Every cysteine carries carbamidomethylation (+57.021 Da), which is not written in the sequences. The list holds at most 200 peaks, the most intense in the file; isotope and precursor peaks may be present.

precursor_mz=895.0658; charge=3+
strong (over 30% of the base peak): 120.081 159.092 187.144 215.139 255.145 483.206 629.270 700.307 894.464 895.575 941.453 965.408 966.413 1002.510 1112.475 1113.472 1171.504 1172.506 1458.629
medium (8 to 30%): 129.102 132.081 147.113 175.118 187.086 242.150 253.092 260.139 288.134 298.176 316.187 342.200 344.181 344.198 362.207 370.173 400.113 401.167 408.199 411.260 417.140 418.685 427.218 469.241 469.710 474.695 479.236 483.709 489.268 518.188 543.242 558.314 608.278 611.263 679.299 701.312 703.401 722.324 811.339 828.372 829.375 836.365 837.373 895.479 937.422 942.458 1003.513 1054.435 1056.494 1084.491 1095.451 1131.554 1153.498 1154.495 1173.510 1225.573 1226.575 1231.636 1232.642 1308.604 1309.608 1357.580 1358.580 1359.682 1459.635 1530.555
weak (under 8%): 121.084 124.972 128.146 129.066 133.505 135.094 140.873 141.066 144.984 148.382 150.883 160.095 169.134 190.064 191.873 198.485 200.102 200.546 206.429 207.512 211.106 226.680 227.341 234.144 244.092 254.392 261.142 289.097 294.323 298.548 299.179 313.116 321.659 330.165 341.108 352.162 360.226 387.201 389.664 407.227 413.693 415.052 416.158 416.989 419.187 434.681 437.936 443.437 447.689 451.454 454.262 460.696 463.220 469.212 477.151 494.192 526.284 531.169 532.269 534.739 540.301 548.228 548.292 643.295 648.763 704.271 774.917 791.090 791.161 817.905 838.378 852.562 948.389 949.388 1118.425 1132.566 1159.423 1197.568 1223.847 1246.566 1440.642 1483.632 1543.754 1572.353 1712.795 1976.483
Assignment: AQAHAENNEFITWN[+0.9840]DIQACVDHV
Conf.: confident
Monoisotopic mass: 2682.1769 Da | Share of listed intensity explained: 61% | Bond coverage: 18 of 22 | Protein match: Ras GTPase-activating-like protein IQGAP1 (IQGAP1, P46940) | Location: 506-528 | Stretches of unproven order: A1-Q2, A3-H4, N14-D15, H22-V23
Peak assignments: 120.081 F immonium | 121.084 F immonium 13C | 159.092 W immonium | 160.095 W immonium 13C | 187.144 int. IT-CO | 200.102 b_2 | 215.139 int. IT | 242.150 int. IQ | 244.092 int. EN | 253.092 int. DH | 255.145 y_2 | 260.139 int. TW-CO | 261.142 int. TW-CO 13C | 288.134 int. TW | 344.198 int. FIT-H2O | 352.162 y_3-H2O | 362.207 int. FIT | 370.173 y_3 | 408.199 b_4 | 417.140 int. WN[+0.9840]D | 418.685 b_8(2+) | 419.187 b_8(2+) 13C | 469.241 y_4 | 474.695 b_9-NH3(2+) | 479.236 b_5 | 483.206 b_9(2+) | 483.709 b_9(2+) 13C | 518.188 int. TWN[+0.9840]D | 548.228 b_10-NH3(2+) | 608.278 b_6 | 611.263 y_5-H2O | 629.270 y_5 | 679.299 y_11(2+) | 700.307 y_6 | 701.312 y_6 13C | 722.324 b_7 | 811.339 y_7-NH3 | 828.372 y_7 | 829.375 y_7 13C | 836.365 b_8 | 837.373 b_8 13C | 838.378 b_8 13C2 | 941.453 y_8 | 942.458 y_8 13C | 948.389 b_9-NH3 | 949.388 b_9-NH3 13C | 965.408 b_9 | 966.413 b_9 13C | 1095.451 b_10-NH3 | 1112.475 b_10 | 1113.472 b_10 13C | 1153.498 y_10-H2O | 1154.495 y_10-H2O 13C | 1171.504 y_10 | 1172.506 y_10 13C | 1173.510 y_10 13C2 | 1197.568 a_11 | 1225.573 b_11 | 1226.575 b_11 13C | 1308.604 b_12-H2O | 1309.608 b_12-H2O 13C | 1357.580 y_11 | 1358.580 y_11 13C | 1458.629 y_12 | 1459.635 y_12 13C

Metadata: The sample derives from Homo sapiens. Sample conditions: clinical group: histologically normal; time: adult; material: monocytes; extract: basic reversed-phase peptide fractionation; method: basic reversed-phase fractionation, LTQ Orbitrap Elite; fraction: 19. The technique used to fragment the peptides was HCD.